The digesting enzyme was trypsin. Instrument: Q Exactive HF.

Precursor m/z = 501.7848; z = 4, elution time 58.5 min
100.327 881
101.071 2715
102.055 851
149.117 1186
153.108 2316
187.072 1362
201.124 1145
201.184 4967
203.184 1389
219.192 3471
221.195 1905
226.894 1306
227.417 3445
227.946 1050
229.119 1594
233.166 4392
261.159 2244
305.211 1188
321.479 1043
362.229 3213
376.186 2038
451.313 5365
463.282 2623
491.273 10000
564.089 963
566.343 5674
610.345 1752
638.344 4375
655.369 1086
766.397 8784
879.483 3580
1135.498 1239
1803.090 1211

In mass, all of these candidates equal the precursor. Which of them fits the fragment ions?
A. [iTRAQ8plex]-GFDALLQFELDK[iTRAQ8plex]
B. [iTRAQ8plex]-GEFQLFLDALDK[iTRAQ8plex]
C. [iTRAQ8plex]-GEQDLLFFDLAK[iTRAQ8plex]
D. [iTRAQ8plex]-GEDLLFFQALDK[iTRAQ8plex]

Answer: B

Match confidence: 0.99
Ions assigned:
imm Q	101.071
imm E	102.055
internal DA	187.072
internal LF	261.159
tag ion	305.211
b1	362.229
internal FLD	376.186
y1	451.313
a2	463.282
b2	491.273
y2	566.343
a3	610.345
b3	638.344
b4	766.397
b5	879.483